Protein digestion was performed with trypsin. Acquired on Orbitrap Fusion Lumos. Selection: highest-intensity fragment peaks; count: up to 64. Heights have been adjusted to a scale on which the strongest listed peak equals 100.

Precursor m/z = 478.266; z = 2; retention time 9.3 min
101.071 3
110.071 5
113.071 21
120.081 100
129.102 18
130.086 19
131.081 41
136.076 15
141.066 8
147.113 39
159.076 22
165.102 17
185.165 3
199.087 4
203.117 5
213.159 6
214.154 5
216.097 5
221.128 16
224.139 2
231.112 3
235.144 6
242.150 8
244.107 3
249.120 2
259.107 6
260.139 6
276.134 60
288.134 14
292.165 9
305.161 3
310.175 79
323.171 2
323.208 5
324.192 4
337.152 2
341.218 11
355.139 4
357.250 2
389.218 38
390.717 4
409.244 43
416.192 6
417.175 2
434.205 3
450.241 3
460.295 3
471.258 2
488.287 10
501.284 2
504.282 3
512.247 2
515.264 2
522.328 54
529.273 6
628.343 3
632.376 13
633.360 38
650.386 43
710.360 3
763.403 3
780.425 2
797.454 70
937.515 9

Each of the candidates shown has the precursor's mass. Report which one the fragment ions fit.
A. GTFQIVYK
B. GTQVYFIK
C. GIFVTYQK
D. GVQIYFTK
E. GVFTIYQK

Best fit: A

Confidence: 99%
Peak identities:
immonium F	120.081
y2	310.175
y6	797.454
FQ internal	276.134
y4	522.328
y3	409.244
y5	650.386
a2	131.081
y1	147.113
y5-NH3	633.360
FQI internal	389.218
b2	159.076
y1-NH3	130.086
y1-H2O	129.102
immonium Y	136.076
b3-H2O	288.134
QIV internal	341.218
FQIV internal	488.287
y2-H2O	292.165
QI internal	242.150
b2-H2O	141.066
IV internal	213.159
b5-H2O	529.273
b4-H2O	416.192
QI-CO internal	214.154
y6-NH3^2	390.717
immonium Q	101.071
b4	434.205
b6-H2O	628.343
IV-CO internal	185.165
QIVY internal	504.282
y6-NH3	780.425
b4-NH3	417.175